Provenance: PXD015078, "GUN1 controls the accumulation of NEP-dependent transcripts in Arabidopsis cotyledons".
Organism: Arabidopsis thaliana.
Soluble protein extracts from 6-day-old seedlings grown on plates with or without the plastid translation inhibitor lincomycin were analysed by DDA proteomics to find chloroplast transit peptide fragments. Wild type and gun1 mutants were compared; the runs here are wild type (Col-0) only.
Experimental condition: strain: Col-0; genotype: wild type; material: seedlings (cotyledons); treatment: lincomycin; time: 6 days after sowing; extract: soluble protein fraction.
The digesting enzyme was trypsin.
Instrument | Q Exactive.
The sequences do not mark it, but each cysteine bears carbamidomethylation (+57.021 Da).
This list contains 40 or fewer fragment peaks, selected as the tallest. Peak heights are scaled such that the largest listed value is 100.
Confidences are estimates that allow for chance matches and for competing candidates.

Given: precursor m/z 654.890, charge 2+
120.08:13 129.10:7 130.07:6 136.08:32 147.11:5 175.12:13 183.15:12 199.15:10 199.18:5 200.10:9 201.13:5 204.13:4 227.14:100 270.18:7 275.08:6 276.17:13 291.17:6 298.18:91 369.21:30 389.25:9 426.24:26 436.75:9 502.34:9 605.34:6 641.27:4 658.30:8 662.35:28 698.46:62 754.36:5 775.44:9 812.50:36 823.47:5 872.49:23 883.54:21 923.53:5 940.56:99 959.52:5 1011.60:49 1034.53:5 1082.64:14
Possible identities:
1) (+27.99)-VVAAGANPVLITR (90%)
Mods: formylation on the N-terminus | Formula: C58H101N17O17 | Theoretical neutral mass: 1307.7561 Da | Cleavages seen: 10 of 12 | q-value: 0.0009 | Residues whose order the peaks leave open: V1-V2, P8-V9
Fragment annotation: b2 = 227.14 | y9 = 940.56 | b3 = 298.18 | y6 = 698.46 | y10 = 1011.60 | y7 = 812.50 | b4 = 369.21 | b5 = 426.24 | y8 = 883.54 | y11 = 1082.64 | y1 = 175.12 | y2 = 276.17 | a2 = 199.15 | y3 = 389.25 | y4 = 502.34 | int(AAG) = 200.10 | a3 = 270.18 | y9-17 = 923.53